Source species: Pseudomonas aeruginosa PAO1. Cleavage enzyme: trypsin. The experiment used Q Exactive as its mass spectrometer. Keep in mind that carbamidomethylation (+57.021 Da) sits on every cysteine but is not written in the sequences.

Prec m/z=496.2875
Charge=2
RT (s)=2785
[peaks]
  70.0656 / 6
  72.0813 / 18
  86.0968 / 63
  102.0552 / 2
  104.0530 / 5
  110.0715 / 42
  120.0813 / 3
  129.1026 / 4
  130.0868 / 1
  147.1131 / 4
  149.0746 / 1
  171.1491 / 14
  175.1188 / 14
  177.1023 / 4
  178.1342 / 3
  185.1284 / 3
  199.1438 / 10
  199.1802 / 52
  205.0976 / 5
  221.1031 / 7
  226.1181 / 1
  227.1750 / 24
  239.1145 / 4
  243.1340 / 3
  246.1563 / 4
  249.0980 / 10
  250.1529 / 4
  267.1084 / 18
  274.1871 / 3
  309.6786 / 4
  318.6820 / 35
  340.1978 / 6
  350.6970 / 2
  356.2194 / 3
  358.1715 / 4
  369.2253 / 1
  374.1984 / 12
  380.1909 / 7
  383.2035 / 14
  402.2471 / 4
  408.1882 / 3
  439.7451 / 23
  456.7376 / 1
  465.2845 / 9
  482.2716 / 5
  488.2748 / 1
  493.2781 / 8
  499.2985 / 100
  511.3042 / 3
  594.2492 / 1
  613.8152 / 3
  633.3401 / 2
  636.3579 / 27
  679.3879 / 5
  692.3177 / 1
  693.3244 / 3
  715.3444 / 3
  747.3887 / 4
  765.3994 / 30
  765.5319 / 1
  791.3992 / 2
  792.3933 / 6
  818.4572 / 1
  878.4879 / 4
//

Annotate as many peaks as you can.
| m/z | ion |
|---|---|
| 175.1188 | y1+ +R |
| 274.1871 | y2+ +V |
| 402.2471 | y3+ +Q |
| 499.2985 | y4+ +P |
| 250.1529 | y4++ |
| 636.3579 | y5+ +H |
| 318.6820 | y5++ |
| 765.3994 | y6+ +E |
| 383.2035 | y6++ |
| 878.4879 | y7+ +L |
| 439.7451 | y7++ |
| 227.1750 | b2+ +LL |
| 356.2194 | b3+ +E |
| 493.2781 | b4+ +H |
| 482.2716 | y4-NH3+ |
| 747.3887 | y6-H2O+ |
| 374.1984 | y6-H2O++ |
| 199.1802 | a2+ |
| 465.2845 | a4+ |
| 226.1181 | int. PQ |
| 239.1145 | int. EH-CO |
| 243.1340 | int. LE |
| 249.0980 | int. EH-H2O |
| 267.1084 | int. EH |
| 380.1909 | int. LEH |
| 70.0656 | imm. P |
| 72.0813 | imm. V |
| 86.0968 | imm. L/I |
| 102.0552 | imm. E |
| 110.0715 | imm. H |

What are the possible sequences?
* LLEHPQVR - very high

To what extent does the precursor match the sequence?
Using the theoretical m/z of 496.2878, one obtains an error of -0.6 ppm.